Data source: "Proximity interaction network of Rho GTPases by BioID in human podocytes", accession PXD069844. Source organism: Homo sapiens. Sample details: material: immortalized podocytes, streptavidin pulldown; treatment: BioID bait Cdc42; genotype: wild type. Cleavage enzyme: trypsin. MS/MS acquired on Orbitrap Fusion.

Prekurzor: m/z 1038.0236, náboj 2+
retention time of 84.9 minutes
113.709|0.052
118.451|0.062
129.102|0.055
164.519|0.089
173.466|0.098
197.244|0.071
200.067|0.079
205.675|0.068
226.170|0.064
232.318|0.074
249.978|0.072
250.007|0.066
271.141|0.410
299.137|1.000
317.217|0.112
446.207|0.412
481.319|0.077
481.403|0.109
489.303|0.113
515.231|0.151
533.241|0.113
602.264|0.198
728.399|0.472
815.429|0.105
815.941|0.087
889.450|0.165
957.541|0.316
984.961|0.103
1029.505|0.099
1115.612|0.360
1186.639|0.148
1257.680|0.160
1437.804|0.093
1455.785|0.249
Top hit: [Formyl]-GNVFSSPTAAGTPNKETAGLK, probability 0.90
Chemical formula: C89H143N25O32 | Calculated monoisotopic mass: 2074.0331 Da | Error: -0.2 ppm | Explained intensity: 77% | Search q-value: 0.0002 | Protein's organism: Homo sapiens | Precursor neutral mass: 2074.033 Da
Fragment annotation:
ion	m/z
y1-H2O	129.102
b2	200.067
a3	271.141
b3	299.137
y3	317.217
b4	446.207
y5	489.303
b5-H2O	515.231
b5	533.241
b6-H2O	602.264
y15²⁺	728.399
y17²⁺	815.429
y9	957.541
precursor-NH3²⁺	1029.505
y11	1115.612
y12	1186.639
y13	1257.680
y15	1455.785